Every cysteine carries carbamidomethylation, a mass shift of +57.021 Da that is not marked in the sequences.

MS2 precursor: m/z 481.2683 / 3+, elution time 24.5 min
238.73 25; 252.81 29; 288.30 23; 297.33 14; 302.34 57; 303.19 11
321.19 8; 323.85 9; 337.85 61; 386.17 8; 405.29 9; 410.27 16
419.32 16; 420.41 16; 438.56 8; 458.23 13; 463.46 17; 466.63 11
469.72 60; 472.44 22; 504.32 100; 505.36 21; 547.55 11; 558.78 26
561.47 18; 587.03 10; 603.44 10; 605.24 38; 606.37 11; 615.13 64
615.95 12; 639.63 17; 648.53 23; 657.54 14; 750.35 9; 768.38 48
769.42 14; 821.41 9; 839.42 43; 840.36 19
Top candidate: IRPHVAYFHSSK
Probability correct: 99%
Modifications: none | Precursor mass error: +14.2 ppm | Bonds covered: 8 of 11 | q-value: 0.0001 | Measured neutral mass: 1440.783 Da | Residues whose order the peaks leave open: I1-R2, P3-H4
Annotation:
b4(2+): 252.81
b5(2+): 302.34
y3: 321.19
b6(2+): 337.85
b7-H2O(2+): 410.27
b7(2+): 419.32
y7(2+): 420.41
y4: 458.23
y8(2+): 469.72
b4: 504.32
b4 iso1: 505.36
b9(2+): 561.47
y10(2+): 587.03
b5: 603.44
y5: 605.24
y5 iso1: 606.37
b11(2+): 648.53
y6: 768.38
y6 iso1: 769.42
y7: 839.42
y7 iso1: 840.36

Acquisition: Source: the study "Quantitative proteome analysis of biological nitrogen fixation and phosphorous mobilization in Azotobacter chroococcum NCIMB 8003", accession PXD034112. Conditions of this sample: organism: Azotobacter chroococcum; strain: NCIMB 8003; material: cells. The proteins were cleaved with trypsin. Fragmentation was carried out by CID, with Orbitrap Fusion as the instrument. Expect fragment mass errors of up to 0.5 m/z.